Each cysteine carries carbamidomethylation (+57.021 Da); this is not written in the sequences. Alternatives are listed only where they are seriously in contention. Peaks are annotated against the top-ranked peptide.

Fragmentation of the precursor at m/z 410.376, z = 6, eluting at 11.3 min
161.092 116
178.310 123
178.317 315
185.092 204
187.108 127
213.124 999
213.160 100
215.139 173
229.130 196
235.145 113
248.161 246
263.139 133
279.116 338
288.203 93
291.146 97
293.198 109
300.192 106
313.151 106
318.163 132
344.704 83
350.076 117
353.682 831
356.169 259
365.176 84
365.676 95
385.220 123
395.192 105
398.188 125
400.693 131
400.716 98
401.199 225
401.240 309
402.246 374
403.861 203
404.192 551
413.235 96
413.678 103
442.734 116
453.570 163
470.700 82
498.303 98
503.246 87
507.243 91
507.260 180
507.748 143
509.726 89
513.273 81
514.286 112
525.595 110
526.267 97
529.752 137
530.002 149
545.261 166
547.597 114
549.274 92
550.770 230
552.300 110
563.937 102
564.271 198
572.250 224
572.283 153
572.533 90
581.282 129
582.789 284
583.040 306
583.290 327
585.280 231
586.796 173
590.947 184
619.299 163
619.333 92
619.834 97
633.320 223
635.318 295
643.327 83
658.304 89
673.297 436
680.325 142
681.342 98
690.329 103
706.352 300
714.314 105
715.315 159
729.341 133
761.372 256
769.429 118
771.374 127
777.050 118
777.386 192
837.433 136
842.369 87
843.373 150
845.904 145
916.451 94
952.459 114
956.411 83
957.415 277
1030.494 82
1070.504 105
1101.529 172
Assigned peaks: 344.704: z6++ | 385.220: c4 | 413.235: z7++ | 442.734: c8++ | 453.570: z12+++ | 498.303: c5 | 507.243: c14+++ | 525.595: z14+++ | 545.261: c15+++ | 550.770: c10++ | 563.937: z15+++ | 564.271: z15+++ 13C | 590.947: c16+++ | 619.299: c11++ | 619.333: y11++ | 619.834: y11++ 13C | 769.429: c7
Peptide: VGNPLDRDTDHGPQNHHAHLVK 90%
Mods: none
Molecular formula: C104H161N37O33
From protein: Cytosolic 10-formyltetrahydrofolate dehydrogenase (ALDH1L1, O75891)
Taxon: Homo sapiens
Observed mass: 2456.212 Da
Order not fixed by the main ion series: V1-P4, D6-R7, T9-D10, G12-Q14, H17-K22

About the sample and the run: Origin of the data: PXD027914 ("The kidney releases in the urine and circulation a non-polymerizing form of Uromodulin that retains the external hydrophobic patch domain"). The sample is from Homo sapiens. Conditions of this sample: method: Orbitrap Fusion Lumos, trypsin digest, EThcD. Digestion of the proteins employed trypsin. How were the ions fragmented? By EThcD.